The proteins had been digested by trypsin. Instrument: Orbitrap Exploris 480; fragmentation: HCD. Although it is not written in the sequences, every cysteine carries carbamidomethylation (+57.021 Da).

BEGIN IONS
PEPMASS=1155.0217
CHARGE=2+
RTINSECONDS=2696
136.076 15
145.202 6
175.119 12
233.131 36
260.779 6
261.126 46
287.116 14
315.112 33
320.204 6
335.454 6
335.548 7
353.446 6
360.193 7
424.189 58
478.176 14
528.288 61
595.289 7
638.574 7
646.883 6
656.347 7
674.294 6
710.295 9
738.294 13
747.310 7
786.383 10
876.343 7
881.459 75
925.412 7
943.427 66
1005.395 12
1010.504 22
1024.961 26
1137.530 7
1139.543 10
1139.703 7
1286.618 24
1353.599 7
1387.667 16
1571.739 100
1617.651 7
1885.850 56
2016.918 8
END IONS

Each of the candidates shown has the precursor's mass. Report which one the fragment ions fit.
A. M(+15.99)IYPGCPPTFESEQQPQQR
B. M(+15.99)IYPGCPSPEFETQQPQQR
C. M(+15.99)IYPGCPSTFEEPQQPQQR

Select C (M(+15.99)IYPGCPSTFEEPQQPQQR).

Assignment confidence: 99%
Marked peaks:
136.076: imm. Y
175.119: y1
233.131: a2
261.126: b2
315.112: internal PGC
360.193: b3-CH4SO
424.189: b3
478.176: internal YPGC
528.288: y4
656.347: y5
674.294: b6-CH4SO
710.295: a6
738.294: b6
786.383: y13 2+
881.459: y7
943.427: y16 2+
1010.504: y8
1024.961: y17 2+
1139.543: y9
1286.618: y10
1387.667: y11
1571.739: y13
1885.850: y16